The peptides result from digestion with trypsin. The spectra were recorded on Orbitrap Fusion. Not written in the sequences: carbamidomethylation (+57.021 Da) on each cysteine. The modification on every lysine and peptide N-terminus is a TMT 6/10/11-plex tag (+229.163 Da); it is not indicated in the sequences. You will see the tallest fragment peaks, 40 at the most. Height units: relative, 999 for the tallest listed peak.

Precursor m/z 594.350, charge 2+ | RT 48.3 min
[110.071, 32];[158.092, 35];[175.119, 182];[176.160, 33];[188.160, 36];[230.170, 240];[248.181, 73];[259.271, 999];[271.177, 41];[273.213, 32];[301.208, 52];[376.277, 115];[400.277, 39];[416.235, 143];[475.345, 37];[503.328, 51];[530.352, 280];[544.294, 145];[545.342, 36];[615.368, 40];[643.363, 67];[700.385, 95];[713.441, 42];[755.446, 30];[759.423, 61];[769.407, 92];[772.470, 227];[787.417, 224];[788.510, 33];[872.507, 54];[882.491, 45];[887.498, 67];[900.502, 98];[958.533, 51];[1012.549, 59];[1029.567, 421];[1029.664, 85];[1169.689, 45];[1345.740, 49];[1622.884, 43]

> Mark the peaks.
230.17 tag ion, 772.47 y7, 787.42 b6, 175.12 y1, 544.29 b3, 416.24 b2, 900.50 b7, 700.39 b5, 769.41 b6-18, 643.36 b4, 887.50 y8, 759.42 a6, 872.51 a7, 301.21 b1, 882.49 b7-18, 271.18 y2-17, 615.37 a4, 545.34 y5, 158.09 y1-17, 273.21 a1, 755.45 y7-17

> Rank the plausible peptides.
ADQVGSLLR (very high, 99%)

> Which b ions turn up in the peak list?
b1, b2, b3, b4, b5, b6 and b7.

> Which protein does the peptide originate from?
Uncharacterized protein YxjG (yxjG, P42318), residues 22 to 30.